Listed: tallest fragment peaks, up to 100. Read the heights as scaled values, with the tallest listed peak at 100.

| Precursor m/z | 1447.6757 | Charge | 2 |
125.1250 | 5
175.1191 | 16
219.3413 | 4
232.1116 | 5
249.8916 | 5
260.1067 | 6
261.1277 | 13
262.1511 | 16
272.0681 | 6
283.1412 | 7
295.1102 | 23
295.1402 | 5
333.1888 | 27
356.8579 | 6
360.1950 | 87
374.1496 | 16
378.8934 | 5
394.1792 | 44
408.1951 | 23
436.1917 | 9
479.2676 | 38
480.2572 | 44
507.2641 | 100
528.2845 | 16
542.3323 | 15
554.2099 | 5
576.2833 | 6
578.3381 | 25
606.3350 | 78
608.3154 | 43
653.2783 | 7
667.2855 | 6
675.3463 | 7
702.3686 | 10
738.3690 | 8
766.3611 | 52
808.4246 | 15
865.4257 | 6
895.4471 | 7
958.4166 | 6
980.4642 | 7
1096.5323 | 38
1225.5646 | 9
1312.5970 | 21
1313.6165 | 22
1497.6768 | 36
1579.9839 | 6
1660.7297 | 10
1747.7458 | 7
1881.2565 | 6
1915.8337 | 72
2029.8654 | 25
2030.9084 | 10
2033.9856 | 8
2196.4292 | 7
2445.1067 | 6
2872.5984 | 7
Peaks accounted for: 175.1191 [y1], 262.1511 [y2], 333.1888 [y3], 480.2572 [y4], 608.3154 [y5], 808.4246 [y7], 895.4471 [y8], 1096.5323 [y10], 1225.5646 [y11], 1312.5970 [y12], 1497.6768 [y14], 1660.7297 [y15], 360.1950 [b3], 507.2641 [b4], 606.3350 [b5], 766.3611 [b6], 865.4257 [b7], 542.3323 [b5-CH4SO], 479.2676 [a4], 578.3381 [a5], 738.3690 [a6], 232.1116 [internal VC[Carbamidomethyl]-CO], 260.1067 [internal VC[Carbamidomethyl]], 261.1277 [internal LM[Oxidation]], 283.1412 [internal NPA], 295.1102 [internal M[Oxidation]F], 374.1496 [internal C[Carbamidomethyl]VN], 394.1792 [internal M[Oxidation]FV], 408.1951 [internal LM[Oxidation]F], 554.2099 [internal M[Oxidation]FVC[Carbamidomethyl]]
Proposed peptide: VLM[Oxidation]FVC[Carbamidomethyl]VNPASYNASESNSSLQFASR
Match probability: 0.99
Also possible: none close
Formula: C124H192N34O42S2; Precursor error: -0.2 ppm; Explained intensity: 74%; Taxon: Trypanosoma brucei; Precursor neutral mass: 2893.337 Da; Order not shown by the fragments: V1-M3, N8-S11, N13-A14, S17-N18, S20-L21

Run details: This sample is of Trypanosoma brucei origin. Sample details: material: cells; time: bloodstream form. Protease for the digest: trypsin. MS instrument: Q Exactive. Fragments with a clear isotope pattern were recalculated as singly charged ions.